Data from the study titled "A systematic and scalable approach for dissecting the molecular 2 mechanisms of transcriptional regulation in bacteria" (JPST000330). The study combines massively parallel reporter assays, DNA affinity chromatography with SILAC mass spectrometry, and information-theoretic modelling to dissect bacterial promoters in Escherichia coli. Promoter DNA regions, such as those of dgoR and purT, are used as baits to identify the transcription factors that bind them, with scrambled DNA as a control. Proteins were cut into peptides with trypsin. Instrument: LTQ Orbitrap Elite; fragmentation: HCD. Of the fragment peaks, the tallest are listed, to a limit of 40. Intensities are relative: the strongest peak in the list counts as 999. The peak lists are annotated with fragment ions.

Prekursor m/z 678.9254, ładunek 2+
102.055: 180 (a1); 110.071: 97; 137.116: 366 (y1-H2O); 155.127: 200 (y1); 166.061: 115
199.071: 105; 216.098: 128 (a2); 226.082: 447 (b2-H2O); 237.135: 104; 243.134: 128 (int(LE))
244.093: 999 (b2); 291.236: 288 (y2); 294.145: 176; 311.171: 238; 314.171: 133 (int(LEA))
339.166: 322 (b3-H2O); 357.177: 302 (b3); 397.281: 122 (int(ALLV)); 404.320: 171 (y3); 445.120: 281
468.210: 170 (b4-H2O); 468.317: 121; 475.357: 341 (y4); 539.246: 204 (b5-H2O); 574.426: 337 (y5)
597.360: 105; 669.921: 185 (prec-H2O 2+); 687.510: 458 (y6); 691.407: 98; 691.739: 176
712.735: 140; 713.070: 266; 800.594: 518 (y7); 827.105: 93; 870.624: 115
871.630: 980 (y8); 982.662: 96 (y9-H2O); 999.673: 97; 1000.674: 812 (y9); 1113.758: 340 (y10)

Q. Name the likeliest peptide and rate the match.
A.
1) ENLEALLVALK[Label:13C(6)15N(2)]K[Label:13C(6)15N(2)] | 0.99